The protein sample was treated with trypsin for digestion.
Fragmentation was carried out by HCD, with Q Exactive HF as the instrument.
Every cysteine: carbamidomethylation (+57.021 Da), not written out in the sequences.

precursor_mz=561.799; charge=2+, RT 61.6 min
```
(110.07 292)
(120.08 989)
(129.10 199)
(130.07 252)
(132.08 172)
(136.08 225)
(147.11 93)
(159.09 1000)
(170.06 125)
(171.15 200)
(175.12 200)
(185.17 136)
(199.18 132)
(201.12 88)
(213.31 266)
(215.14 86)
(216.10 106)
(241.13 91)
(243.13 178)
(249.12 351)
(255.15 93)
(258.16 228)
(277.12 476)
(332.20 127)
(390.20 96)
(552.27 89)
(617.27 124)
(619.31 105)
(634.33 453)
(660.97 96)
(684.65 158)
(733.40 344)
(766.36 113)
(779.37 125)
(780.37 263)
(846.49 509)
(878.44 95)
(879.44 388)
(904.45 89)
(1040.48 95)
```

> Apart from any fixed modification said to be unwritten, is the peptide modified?
No modification to report.

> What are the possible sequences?
FELVTNFPR (99%)

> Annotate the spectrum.
  175.12 y1+
  634.33 y5+
  733.40 y6+
  846.49 y7+
  277.12 b2+
  390.20 b3+
  255.15 y2-NH3+
  249.12 a2+
  120.08 imm(F)

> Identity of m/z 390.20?
For m/z 390.20, the assignment is b3+: the first 3 residues (FEL), charge 1+.

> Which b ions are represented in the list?
b2 and b3.

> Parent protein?
UBX domain-containing protein 7 isoform X1 (ubxn7, A0AC58GLB2), residues 477 to 485.

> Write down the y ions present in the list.
y1, y5, y6 and y7.